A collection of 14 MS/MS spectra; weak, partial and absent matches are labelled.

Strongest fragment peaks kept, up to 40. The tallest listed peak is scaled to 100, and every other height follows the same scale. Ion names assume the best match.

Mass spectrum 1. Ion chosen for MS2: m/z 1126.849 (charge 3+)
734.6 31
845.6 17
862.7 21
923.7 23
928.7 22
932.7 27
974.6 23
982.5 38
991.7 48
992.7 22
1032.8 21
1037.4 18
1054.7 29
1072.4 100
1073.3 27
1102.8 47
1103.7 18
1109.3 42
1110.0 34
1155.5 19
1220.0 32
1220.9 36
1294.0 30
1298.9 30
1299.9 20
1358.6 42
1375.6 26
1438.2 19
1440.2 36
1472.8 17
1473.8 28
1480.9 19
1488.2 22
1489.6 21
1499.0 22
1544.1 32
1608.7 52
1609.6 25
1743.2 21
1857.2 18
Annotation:
734.6	y6
862.7	y7 +Q
991.7	y8 +E
1220.0	y10 +VE
932.7	y16^2
1032.8	y18^2 +SL
923.7	b8
845.6	y7-17
974.6	y8-17
992.7	y8 isotope
Proposed peptides:
1) EAALVEYFM[+15.9949]DESLDELTDAVEEQSEELEK isolated at M+1, probability 0.65
Precursor neutral mass: 3377.525 Da (M+1 peak)

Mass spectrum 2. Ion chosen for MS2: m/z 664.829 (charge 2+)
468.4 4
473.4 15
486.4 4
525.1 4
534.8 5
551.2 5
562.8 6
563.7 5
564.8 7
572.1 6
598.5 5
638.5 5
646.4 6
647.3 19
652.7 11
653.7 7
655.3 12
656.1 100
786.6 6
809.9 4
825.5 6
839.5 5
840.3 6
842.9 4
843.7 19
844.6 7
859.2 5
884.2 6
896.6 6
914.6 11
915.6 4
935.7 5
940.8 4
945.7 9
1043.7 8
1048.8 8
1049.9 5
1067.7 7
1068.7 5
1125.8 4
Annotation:
598.5	y5
786.6	y7 +ST
843.7	y8 +G
914.6	y9 +A
1043.7	y10 +E
572.1	y11^2 +V
486.4	b5
935.7	b10
825.5	y8-18
896.6	y9-18
468.4	b5-18
656.1	p-18^2
844.6	y8 isotope
915.6	y9 isotope
Proposed peptides:
1) VSVEAGSTFGW[+3.9949]GK, probability 0.85
Mods: oxidation to kynurenine on W11; Formula: C59H89N15O20; Backbone bonds with an ion: 7 of 12; Precursor neutral mass: 1327.643 Da

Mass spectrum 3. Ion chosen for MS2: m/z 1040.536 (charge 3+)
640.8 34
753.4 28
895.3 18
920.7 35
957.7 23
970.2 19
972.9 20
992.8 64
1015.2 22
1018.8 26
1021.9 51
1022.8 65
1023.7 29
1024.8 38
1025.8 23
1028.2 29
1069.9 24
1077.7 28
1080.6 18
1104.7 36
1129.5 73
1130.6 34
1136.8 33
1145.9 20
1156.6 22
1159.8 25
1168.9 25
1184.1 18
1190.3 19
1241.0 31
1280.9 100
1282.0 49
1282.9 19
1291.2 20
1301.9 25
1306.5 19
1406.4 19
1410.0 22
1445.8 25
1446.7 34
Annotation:
753.4	y6
1280.9	y11
1136.8	b10
1077.7	b19^2
1184.1	b21^2 or y10
1410.0	y12 or y24^2
1282.0	y11 isotope
Proposed peptides:
1) DGKPYALDYLPTVIYEPMSVLITMFNK isolated at M+1, probability 0.80
Precursor neutral mass: 3118.586 Da (M+1 peak)

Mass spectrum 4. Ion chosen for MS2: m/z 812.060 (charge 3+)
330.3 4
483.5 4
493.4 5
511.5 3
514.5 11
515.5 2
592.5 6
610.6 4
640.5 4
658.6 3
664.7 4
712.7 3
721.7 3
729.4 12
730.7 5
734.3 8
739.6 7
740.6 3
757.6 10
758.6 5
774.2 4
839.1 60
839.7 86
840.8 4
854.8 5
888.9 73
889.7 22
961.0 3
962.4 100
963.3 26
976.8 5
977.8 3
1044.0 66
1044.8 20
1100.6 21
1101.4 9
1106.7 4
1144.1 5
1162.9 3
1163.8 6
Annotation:
514.5	y4
854.8	y7 +PKD
664.7	y12^2
888.9	y16^2
962.4	y17^2 +F
511.5	b4
658.6	b5 +F
1106.7	b9
493.4	b4-18
640.5	b5-18
483.5	a4
757.6	y6 or b6
839.1	y15^2 or b15^2
515.5	y4 isotope
Proposed peptides:
1) FSLYFVGYEDSAEAPKDPIER isolated at M+1, probability 0.90
Mods: none; Formula: C112H161N25O36; Backbone bonds with an ion: 5 of 20; Precursor neutral mass: 2433.158 Da (M+1 peak)

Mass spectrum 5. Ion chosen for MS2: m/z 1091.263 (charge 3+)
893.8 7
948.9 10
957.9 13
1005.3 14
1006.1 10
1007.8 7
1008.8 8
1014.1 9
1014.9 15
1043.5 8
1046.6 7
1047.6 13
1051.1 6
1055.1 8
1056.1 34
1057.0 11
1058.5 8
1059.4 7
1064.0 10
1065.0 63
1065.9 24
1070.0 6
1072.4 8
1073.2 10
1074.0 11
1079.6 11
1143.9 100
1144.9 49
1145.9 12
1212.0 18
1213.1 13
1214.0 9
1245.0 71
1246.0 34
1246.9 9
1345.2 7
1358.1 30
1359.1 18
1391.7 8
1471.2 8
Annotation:
1046.6	y10
1143.9	y11 +P
1245.0	y12 +T
1358.1	y13 +L
1471.2	y14 +L
893.8	b9
957.9	b18^2
1065.0	b20^2 +LT
1391.7	b27^2
948.9	b18-18^2
1005.3	b19-18^2
1144.9	y11 isotope
1246.0	y12 isotope
1359.1	y13 isotope
Proposed peptides:
1) LADAKPVVVQTSLTDDFLLTPDALSAVLTEK isolated at M+1, probability 0.50
2) LADAKPVVVQ[+0.9840]TSLTDDFLLTPDALSAVLTEK, probability 0.10
Precursor neutral mass: 3270.767 Da (M+1 peak)

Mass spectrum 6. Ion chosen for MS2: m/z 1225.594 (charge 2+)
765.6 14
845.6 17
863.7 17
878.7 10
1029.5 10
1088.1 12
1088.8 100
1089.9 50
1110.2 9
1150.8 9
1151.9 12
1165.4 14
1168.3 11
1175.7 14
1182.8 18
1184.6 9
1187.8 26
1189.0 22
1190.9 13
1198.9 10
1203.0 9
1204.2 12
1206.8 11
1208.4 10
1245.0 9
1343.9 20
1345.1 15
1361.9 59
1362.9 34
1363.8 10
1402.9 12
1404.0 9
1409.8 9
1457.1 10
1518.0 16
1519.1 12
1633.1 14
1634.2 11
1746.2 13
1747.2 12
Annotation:
765.6	y7
878.7	y8 +I
1088.8	y10 +PI
1187.8	y11 +V
1402.9	y13 +SQ
1518.0	y14 +D
1633.1	y15 +D
1746.2	y16 +L
1151.9	y21^2
1361.9	b12
1029.5	b9-18
1343.9	b12-18
1089.9	y10 isotope
1189.0	y11 isotope
1345.1	b12-18 isotope
1362.9	b12 isotope
1404.0	y13 isotope
1519.1	y14 isotope
1634.2	y15 isotope
1747.2	y16 isotope
Proposed peptides:
1) FQEAEVLDDSQVPIIDFSGDPK isolated at M+1, probability 0.90
Mods: none; Formula: C109H165N25O39; Backbone bonds with an ion: 9 of 21; Precursor neutral mass: 2449.173 Da (M+1 peak)

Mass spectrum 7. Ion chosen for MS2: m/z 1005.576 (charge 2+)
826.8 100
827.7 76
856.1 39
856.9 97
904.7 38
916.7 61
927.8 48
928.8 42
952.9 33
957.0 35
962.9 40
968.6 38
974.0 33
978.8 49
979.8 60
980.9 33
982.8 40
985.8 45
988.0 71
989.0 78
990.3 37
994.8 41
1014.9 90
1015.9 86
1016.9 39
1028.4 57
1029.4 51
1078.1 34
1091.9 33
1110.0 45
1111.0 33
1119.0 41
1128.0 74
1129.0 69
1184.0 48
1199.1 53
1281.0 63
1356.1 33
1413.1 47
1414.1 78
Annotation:
826.8	y8
927.8	y9 +T
1014.9	y10 +S
1128.0	y11 +L
1413.1	y14 +N[+0.9840]GL
Proposed peptides:
1) IWIGQN[+0.9840]GLLSTPAVSAIIR, probability 0.30
Precursor neutral mass: 2009.137 Da

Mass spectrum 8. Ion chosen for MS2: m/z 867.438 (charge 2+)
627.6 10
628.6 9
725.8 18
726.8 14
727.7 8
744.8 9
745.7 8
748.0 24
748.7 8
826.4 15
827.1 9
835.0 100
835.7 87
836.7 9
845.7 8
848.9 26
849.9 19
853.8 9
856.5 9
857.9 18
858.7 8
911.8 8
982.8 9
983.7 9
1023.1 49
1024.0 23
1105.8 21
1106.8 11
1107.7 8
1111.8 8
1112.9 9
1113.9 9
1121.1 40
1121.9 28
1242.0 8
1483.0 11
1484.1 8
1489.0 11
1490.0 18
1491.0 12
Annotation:
627.6	y6
911.8	y9 +NAV
982.8	y10 +A
1111.8	y11 +E
1105.8	b10
1489.0	b14
1106.8	b10 isotope
Proposed peptides:
1) SKEM[+15.9949]EEANAVAAQLPK isolated at M+2, probability 0.65
Precursor neutral mass: 1732.861 Da (M+2 peak)

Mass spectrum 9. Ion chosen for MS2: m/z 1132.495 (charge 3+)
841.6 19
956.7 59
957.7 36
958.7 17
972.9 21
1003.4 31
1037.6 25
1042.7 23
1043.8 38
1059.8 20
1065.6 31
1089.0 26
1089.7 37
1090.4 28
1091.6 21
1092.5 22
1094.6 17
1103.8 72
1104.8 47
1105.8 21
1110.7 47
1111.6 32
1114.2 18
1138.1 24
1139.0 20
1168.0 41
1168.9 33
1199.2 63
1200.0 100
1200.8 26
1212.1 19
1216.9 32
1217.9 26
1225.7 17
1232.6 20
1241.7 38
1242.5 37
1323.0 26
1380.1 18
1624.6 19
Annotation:
841.6	y7
956.7	y8 +D
1103.8	y9 +F
1216.9	y10 +L
1037.6	y17^2
1168.0	y20^2 +GGF
1241.7	y21^2 +F
1059.8	b8
1089.7	b18^2
1624.6	b27^2
1042.7	b8-17
957.7	y8 isotope
1104.8	y9 isotope
1217.9	y10 isotope
Proposed peptides:
1) YLNDENYFGGFEQQDLN[+0.9840]ELFDAM[+15.9949]QSNFK isolated at M+2, probability 0.30
2) YLNDENYFGGFEQQDLNELFDAM[+15.9949]QSN[+0.9840]FK isolated at M+2, probability 0.30
3) YLNDENYFGGFEQQ[+0.9840]DLNELFDAM[+15.9949]QSNFK isolated at M+2, probability 0.10
4) YLNDENYFGGFEQ[+0.9840]QDLNELFDAM[+15.9949]QSNFK isolated at M+2, probability 0.10
Precursor neutral mass: 3394.463 Da (M+2 peak)

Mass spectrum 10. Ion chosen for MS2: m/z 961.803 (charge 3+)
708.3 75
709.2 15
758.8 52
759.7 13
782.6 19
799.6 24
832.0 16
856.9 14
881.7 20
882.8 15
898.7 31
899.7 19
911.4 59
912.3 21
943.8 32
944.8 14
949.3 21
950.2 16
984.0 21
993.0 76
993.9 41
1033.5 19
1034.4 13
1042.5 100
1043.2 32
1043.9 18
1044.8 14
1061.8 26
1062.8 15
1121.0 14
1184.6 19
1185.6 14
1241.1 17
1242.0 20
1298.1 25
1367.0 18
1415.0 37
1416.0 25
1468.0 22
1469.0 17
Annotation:
911.4	y16^2
993.0	y17^2 +Y
1042.5	y18^2 +V
1121.0	y20^2 +GV
1242.0	y22^2 +NQ
799.6	b8
898.7	b9 +V
1061.8	b10 +Y
1367.0	b13 +GTF
1468.0	b14 +T
782.6	b8-17
881.7	b9-17
899.7	b9 isotope
1062.8	b10 isotope
1469.0	b14 isotope
Proposed peptides:
1) ATDLNQGVVYGTFTPETQ[+0.9840]EDEALINR isolated at M+1, probability 0.50
2) ATDLNQGVVYGTFTPETQEDEALIN[+0.9840]R isolated at M+1, probability 0.40
Precursor neutral mass: 2882.387 Da (M+1 peak)

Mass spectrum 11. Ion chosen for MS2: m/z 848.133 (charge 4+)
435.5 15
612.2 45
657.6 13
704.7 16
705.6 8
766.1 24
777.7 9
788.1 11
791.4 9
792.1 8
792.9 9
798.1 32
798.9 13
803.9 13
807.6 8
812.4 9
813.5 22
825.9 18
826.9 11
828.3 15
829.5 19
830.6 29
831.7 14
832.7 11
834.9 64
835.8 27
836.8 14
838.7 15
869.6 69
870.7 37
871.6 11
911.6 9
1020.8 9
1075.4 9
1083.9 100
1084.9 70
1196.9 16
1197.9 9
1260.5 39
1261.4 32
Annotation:
657.6	y6
869.6	y8 +PD
435.5	y8^2
612.2	y12^2
798.1	y15^2 +NEE
704.7	b12^2
1083.9	b19^2
1260.5	b23^2 or b11
870.7	y8 isotope
Proposed peptides:
1) TKEGESHFGWTFPSSDNEEPGAQPDPINDAK isolated at M+2, probability 0.45
2) TKEGESHFGWTFPSSDN[+0.9840]EEPGAQPDPINDAK isolated at M+1, probability 0.15
Precursor neutral mass: 3388.503 Da (M+2 peak)

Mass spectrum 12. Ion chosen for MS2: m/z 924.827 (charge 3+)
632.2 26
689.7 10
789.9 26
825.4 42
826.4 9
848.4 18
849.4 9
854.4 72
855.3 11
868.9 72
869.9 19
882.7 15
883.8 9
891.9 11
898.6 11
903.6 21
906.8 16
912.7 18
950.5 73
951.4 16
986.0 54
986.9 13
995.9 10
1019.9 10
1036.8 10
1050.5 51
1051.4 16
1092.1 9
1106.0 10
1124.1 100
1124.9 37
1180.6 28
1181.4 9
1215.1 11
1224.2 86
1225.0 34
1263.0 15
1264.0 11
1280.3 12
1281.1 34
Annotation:
882.7	y8
995.9	y9 +L
1263.0	y12 +PAV
632.2	y12^2
689.7	y13^2 +D
789.9	y15^2 +EA
868.9	y17^2 +SA
950.5	y18^2 +Y
986.0	y19^2 +A
1050.5	y20^2 +E
1180.6	y22^2 +LM[+15.9949]
1280.3	y24^2 +LS
891.9	y25^3 +L
1036.8	b9
825.4	y16^2 or y7
883.8	y8 isotope
1264.0	y12 isotope
Proposed peptides:
1) VLLSLM[+15.9949]EAYSAEADPAVLGHLITVSR isolated at M+1, probability 0.90
Mods: oxidation on M6; Formula: C123H203N31O39S; Backbone bonds with an ion: 12 of 25; Precursor neutral mass: 2771.459 Da (M+1 peak)

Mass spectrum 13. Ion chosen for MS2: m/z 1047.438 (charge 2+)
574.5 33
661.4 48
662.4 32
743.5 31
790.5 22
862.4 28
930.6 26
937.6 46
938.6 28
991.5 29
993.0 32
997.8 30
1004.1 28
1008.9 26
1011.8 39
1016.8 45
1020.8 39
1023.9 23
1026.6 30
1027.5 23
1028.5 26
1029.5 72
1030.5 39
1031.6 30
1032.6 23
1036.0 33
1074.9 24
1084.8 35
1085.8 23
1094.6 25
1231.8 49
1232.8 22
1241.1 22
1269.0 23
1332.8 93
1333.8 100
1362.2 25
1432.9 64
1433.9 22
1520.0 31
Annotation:
574.5	y5
661.4	y6 +S
790.5	y7 +E
937.6	y8 +F
1084.8	y9 +M[+15.9949]
1231.8	y10 +F
1332.8	y11 +T
1011.8	y18^2
862.4	b9
1432.9	b13
1520.0	b14 +S
743.5	b8-18
991.5	b10-18
938.6	y8 isotope
1085.8	y9 isotope
1232.8	y10 isotope
1433.9	b13 isotope
Proposed peptides:
1) ADDGSDTVTFM[+15.9949]FESPSQDK isolated at M+1, probability 0.99
Mods: oxidation on M11; Formula: C87H129N21O37S; Backbone bonds with an ion: 8 of 18; Precursor neutral mass: 2092.861 Da (M+1 peak)

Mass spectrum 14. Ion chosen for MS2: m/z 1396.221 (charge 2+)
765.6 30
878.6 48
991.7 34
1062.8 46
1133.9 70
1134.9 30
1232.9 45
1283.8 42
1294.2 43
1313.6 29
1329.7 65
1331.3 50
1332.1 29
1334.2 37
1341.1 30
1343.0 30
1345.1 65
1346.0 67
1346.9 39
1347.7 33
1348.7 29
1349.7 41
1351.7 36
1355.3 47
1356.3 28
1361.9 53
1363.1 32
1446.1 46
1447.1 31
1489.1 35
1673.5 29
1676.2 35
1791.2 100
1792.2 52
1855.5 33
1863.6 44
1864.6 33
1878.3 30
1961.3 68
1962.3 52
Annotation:
765.6	y7
878.6	y8 +L
991.7	y9 +L
1062.8	y10 +A
1133.9	y11 +A
1232.9	y12 +V
1361.9	y13 +E
1676.2	y16 +SNL
1791.2	y17 +D
1961.3	y19 +GI
1134.9	y11 isotope
1363.1	y13 isotope
1792.2	y17 isotope
1962.3	y19 isotope
Proposed peptides:
1) IIMSAGVSAGIDSNLEVAALLADETMAK isolated at M+1, probability 0.90
Mods: none; Formula: C119H204N30O42S2; Backbone bonds with an ion: 10 of 27; Precursor neutral mass: 2790.427 Da (M+1 peak)

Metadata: Source organism: Selaginella moellendorffii. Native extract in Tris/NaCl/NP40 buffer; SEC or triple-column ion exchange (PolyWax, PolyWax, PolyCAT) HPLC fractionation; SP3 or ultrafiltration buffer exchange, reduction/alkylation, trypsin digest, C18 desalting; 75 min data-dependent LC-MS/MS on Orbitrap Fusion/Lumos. The digestion used trypsin. Acquisition was done on Orbitrap Fusion Lumos. Fragment masses are of low resolution, good to about 0.5 m/z.